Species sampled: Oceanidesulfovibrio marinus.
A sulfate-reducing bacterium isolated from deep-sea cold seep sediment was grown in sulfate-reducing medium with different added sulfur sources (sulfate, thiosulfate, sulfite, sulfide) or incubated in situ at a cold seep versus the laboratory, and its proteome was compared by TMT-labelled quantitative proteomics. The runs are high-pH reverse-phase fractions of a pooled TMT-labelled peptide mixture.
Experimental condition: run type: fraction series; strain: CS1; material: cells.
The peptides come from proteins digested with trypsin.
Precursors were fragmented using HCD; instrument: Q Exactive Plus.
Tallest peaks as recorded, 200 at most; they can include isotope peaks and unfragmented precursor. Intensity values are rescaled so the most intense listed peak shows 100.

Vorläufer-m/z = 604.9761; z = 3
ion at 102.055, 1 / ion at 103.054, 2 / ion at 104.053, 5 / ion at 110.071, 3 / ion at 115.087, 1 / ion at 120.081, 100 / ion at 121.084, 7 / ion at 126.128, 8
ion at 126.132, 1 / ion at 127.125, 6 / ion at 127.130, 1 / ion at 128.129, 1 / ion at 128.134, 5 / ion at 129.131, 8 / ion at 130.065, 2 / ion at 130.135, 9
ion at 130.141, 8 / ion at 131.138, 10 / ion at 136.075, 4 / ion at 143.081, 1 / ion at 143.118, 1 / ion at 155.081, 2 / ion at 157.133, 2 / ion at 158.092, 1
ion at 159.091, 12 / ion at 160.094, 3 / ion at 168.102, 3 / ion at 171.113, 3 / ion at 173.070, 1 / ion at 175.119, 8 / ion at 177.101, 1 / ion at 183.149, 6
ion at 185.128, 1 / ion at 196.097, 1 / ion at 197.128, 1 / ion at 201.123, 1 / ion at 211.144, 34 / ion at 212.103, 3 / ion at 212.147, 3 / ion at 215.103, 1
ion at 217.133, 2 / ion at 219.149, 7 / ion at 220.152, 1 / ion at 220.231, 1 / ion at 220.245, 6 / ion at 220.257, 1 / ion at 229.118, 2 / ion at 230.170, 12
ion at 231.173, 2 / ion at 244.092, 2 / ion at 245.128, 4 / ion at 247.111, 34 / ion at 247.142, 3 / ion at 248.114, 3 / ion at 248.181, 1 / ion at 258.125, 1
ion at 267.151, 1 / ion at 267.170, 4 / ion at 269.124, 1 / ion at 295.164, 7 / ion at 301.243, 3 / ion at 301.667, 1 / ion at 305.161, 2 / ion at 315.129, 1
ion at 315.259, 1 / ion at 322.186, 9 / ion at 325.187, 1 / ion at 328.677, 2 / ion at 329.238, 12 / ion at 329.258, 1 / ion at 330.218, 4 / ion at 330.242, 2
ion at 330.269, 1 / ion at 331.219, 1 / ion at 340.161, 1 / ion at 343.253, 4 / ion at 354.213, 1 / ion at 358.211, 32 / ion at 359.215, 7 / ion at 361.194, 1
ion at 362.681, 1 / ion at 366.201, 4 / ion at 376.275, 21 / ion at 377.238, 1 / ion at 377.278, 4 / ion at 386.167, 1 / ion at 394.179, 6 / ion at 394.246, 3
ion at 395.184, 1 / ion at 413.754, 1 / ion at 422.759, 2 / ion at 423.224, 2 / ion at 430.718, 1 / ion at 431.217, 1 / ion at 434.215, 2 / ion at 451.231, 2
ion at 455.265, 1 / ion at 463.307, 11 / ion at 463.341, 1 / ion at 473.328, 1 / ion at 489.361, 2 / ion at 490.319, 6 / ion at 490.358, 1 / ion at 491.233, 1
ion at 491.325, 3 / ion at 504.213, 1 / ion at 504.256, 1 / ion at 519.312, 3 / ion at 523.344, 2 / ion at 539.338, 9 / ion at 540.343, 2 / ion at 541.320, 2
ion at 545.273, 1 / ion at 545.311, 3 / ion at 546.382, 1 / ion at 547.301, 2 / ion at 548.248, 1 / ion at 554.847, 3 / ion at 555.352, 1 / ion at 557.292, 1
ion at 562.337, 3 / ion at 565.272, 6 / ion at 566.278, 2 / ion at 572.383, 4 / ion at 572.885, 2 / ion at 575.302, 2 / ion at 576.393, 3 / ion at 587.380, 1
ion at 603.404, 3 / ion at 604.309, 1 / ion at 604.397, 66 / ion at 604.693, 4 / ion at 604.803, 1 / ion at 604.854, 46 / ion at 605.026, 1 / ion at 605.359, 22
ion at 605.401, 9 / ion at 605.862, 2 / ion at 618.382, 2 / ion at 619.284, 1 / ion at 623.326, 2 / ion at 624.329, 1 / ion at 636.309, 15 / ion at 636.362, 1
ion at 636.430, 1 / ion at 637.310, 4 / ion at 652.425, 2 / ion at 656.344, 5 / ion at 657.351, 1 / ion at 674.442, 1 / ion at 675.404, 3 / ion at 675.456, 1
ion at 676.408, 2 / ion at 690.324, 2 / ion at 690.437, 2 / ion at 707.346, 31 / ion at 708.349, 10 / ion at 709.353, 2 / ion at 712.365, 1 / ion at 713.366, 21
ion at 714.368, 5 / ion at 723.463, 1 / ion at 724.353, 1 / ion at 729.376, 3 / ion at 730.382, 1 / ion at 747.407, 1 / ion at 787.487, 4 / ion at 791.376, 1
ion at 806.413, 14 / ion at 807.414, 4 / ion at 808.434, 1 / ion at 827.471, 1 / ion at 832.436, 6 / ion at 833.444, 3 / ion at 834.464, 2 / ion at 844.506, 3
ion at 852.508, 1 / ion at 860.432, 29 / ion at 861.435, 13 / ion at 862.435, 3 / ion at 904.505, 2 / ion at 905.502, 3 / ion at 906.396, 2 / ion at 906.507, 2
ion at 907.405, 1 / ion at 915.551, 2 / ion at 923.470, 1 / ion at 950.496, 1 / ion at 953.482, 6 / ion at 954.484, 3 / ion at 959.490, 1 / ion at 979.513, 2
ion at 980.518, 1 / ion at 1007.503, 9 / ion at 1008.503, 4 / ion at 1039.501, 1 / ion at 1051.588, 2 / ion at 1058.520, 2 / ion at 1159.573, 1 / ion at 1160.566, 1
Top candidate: [+229.1629]-VPDDGFFVAANEFR [0.99]
Modifications: a TMT 6/10/11-plex tag on the N-terminus | Calculated monoisotopic mass: 1811.9045 Da | Precursor error: +1.1 ppm | Intensity explained: 45% | Neutral mass: 1811.906 Da
Peak assignments: imm(E) (102.055), int AA-CO (115.087), imm(F) (120.081), imm(F) 13C (121.084), tag reporter (126.128), tag reporter (126.132), tag reporter (127.125), tag reporter (127.130), tag reporter (128.129), tag reporter (128.134), tag reporter (129.131), tag reporter (130.135), tag reporter (130.141), tag reporter (131.138), int AA (143.081), int VA-CO (143.118), y1-NH3 (158.092), int VA (171.113), y1 (175.119), int FV-CO (219.149), int FV-CO 13C (220.152), intact tag (230.170), intact tag 13C (231.173), int NE (244.092), int FV (247.142), a1 (301.243), y2-NH3 (305.161), int ANE (315.129), y2 (322.186), b1 (329.238), b1 13C (330.242), int AANE (386.167), y3 (451.231), b3 (541.320), y4-NH3 (548.248), y4 (565.272), y4 13C (566.278), y5-NH3 (619.284), y5 (636.309), y5 13C (637.310), b4 (656.344), b4 13C (657.351), y6-NH3 (690.324), y6 (707.346), y6 13C (708.349), y6 13C2 (709.353), b5 (713.366), b5 13C (714.368), y7 (806.413), y7 13C (807.414), a6 (832.436), a6 13C (833.444), b6 (860.432), b6 13C (861.435), b6 13C2 (862.435), y8 (953.482), y8 13C (954.484), a7 (979.513), a7 13C (980.518), b7 (1007.503), b7 13C (1008.503)